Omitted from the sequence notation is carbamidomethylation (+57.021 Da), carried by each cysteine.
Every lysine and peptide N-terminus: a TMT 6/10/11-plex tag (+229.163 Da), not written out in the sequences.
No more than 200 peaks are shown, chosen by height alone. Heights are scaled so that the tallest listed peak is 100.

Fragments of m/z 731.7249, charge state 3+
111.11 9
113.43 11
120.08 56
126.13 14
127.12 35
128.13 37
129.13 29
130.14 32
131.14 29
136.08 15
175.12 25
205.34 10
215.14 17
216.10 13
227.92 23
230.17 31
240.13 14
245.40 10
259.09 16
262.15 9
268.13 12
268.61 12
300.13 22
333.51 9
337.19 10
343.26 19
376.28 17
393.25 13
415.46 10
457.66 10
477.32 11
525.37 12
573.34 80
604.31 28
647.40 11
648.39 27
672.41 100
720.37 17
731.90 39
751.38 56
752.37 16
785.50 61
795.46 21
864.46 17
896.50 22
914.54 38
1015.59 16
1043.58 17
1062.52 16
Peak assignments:
175.12  y1
262.15  y2
604.31  y5
751.38  y6
864.46  y7
343.26  b1
573.34  b3
672.41  b4
785.50  b5
914.54  b6
1043.58  b7
1062.52  y9-NH3
1015.59  a7
215.14  internal-TL
216.10  internal-NT
259.09  internal-EE
120.08  imm. F
230.17  intact tag
126.13  tag reporter
127.12  tag reporter
128.13  tag reporter
129.13  tag reporter
130.14  tag reporter
131.14  tag reporter
752.37  y6 isotope
ID: LTEVLEEANTLFNEVSR
Probability: 99%
Close rivals: nothing close
Molecular formula: C93[13C]4H158N23[15N]O33; Theoretical neutral mass: 2192.1528 Da; Precursor error: +0.0 ppm; Bonds covered: 11 of 16; Taxon: Homo sapiens; Precursor neutral mass: 2192.153 Da

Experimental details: organism=Homo sapiens. Sample details: strain: HEK293; material: cell lysate; treatment: anti-myc co-immunoprecipitation (PMP22 bait); extract: anti-myc immunoprecipitate; method: TMT 6-plex, MudPIT LC-MS/MS. The enzyme used for digestion was trypsin. The spectra were recorded with HCD fragmentation.